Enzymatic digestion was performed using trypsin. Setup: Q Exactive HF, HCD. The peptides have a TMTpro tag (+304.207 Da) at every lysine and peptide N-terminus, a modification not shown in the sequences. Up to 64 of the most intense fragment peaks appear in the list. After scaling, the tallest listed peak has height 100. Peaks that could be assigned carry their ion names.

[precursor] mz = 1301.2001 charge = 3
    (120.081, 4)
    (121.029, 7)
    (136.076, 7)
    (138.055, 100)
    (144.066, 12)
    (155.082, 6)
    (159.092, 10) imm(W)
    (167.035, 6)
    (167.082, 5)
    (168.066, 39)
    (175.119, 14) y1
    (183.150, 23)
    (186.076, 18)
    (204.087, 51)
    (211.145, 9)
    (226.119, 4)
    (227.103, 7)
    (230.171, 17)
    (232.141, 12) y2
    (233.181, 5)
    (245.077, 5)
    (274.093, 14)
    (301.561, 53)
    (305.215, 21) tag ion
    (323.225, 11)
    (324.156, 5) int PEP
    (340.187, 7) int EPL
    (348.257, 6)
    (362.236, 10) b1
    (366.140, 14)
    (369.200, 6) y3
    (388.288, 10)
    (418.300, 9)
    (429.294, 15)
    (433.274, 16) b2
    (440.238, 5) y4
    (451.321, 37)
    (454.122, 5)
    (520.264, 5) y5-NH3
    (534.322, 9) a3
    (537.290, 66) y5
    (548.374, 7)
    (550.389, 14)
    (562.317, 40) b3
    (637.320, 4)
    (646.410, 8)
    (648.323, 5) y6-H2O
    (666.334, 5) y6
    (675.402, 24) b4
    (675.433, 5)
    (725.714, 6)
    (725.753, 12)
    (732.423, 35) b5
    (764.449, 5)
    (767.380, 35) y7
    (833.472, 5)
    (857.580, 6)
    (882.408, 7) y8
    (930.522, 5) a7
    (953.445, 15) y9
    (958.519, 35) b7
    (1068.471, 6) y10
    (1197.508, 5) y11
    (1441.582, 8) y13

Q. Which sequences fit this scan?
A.
  GAELGPEPLELS(+79.97)DS(+79.97)GDDAGWEDEDADTEPAHGR [0.99]

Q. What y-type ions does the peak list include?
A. y1, y2, y3, y4, y5, y6, y7, y8, y9, y10, y11 and y13.

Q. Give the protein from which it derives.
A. Protein arginine N-methyltransferase 3 (Prmt3, Q922H1), residues 11 to 43.

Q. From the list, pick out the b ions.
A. b1, b2, b3, b4, b5 and b7.